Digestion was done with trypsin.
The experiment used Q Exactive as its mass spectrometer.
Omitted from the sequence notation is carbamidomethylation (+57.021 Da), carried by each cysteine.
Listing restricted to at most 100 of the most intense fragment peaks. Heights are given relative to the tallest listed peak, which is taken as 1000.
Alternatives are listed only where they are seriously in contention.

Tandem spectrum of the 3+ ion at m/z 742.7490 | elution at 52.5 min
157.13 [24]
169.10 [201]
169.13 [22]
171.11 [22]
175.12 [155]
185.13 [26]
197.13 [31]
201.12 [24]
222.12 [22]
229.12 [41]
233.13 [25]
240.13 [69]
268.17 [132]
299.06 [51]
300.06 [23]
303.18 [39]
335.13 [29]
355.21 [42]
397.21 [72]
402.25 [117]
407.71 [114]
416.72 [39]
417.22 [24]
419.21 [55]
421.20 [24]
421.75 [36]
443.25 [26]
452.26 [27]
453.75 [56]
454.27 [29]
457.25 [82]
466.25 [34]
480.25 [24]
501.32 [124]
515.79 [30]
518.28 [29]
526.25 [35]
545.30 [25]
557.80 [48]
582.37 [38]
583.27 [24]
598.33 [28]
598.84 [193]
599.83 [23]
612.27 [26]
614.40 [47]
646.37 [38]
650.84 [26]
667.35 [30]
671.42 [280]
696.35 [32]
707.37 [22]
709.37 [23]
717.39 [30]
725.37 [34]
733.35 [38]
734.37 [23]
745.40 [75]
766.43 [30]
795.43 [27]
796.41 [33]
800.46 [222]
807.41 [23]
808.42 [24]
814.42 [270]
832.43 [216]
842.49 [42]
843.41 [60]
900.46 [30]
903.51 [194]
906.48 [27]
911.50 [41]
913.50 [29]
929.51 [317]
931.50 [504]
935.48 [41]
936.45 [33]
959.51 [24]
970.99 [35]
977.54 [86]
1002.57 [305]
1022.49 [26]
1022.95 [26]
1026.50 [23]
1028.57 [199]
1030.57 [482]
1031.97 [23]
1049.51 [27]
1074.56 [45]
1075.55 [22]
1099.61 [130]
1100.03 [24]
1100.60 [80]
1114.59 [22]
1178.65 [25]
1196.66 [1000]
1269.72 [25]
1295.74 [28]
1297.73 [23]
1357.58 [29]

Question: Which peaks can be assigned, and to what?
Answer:
175.12	y1 +R
303.18	y2 +Q
402.25	y3 +V
501.32	y4 +V
614.40	y5 +L
671.42	y6 +G
800.46	y7 +E
929.51	y8 +E
1028.57	y9 +V
1099.61	y10 +A
1196.66	y11 +P
598.84	y11^2
1295.74	y12 +V
598.33	b6
745.40	b7 +F
832.43	b8 +S
416.72	b8^2
931.50	b9 +V
466.25	b9^2
1030.57	b10 +V
515.79	b10^2
599.83	b12^2 +PA
1297.73	b13 +V
911.50	y8-H2O
1178.65	y11-H2O
814.42	b8-H2O
407.71	b8-H2O^2
457.25	b9-H2O^2
903.51	a9
1002.57	a10
169.10	internal PA
197.13	internal VP
229.12	internal VE
268.17	internal VPA
355.21	internal RTP
397.21	internal PAVE
526.25	internal PAVEE
583.27	internal PAVEEG

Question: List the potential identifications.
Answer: VRTPSGFSVVPAVEEGLVVQR (99%)